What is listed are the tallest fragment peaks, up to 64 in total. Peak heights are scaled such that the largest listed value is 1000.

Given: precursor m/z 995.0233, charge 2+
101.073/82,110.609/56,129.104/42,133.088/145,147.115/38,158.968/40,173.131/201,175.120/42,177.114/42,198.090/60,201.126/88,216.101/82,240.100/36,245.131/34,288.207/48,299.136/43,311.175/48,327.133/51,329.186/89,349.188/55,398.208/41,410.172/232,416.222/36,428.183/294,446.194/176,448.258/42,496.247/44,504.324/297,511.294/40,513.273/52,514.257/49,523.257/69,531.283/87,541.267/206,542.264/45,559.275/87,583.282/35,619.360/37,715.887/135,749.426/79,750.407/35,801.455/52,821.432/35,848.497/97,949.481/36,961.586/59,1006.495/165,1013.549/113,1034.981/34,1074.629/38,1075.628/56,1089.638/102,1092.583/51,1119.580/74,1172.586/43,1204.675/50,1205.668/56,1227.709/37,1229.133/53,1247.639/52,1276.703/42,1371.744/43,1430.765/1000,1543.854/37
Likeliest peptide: ETNTLPEN[Deamidated]GAIVTSIVSSR (0.99)
Elemental formula: C83H141N23O33
Monoisotopic mass: 1988.0062 Da
Precursor mass error: +13.0 ppm
Share of listed intensity explained: 57%
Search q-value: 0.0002
Measured neutral mass: 1988.032 Da
Order not shown by the fragments: E1-T4, P6-E7, G9-A10, T13-I15
What each peak is:
101.073/82 [none],110.609/56 [none],129.104/42 [none],133.088/145 [none],147.115/38 [none],158.968/40 [none],173.131/201 [int. VT-CO],175.120/42 [y1],177.114/42 [none],198.090/60 [int. TN-H2O],201.126/88 [int. VT],216.101/82 [int. TN],240.100/36 [none],245.131/34 [y2-NH3],288.207/48 [none],299.136/43 [none],311.175/48 [int. NTL-H2O],327.133/51 [b3-H2O],329.186/89 [int. NTL],349.188/55 [y3],398.208/41 [none],410.172/232 [none],416.222/36 [none],428.183/294 [b4-H2O],446.194/176 [b4],448.258/42 [y4],496.247/44 [none],504.324/297 [none],511.294/40 [none],513.273/52 [none],514.257/49 [none],523.257/69 [none],531.283/87 [a5],541.267/206 [b5-H2O],542.264/45 [none],559.275/87 [b5],583.282/35 [int. PEN[Deamidated]GAI],619.360/37 [none],715.887/135 [y14²⁺],749.426/79 [y7],750.407/35 [none],801.455/52 [none],821.432/35 [none],848.497/97 [y8],949.481/36 [none],961.586/59 [y9],1006.495/165 [none],1013.549/113 [none],1034.981/34 [none],1074.629/38 [none],1075.628/56 [none],1089.638/102 [y11],1092.583/51 [none],1119.580/74 [none],1172.586/43 [none],1204.675/50 [y12],1205.668/56 [y12 M+1],1227.709/37 [none],1229.133/53 [none],1247.639/52 [none],1276.703/42 [none],1371.744/43 [none],1430.765/1000 [y14],1543.854/37 [y15]

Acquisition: Recorded for this sample: material: bacterial cells; medium: meat simulation medium; time: exponential growth phase. Proteins were subjected to digestion with trypsin. How were the spectra acquired? On Q Exactive HF-X, using HCD.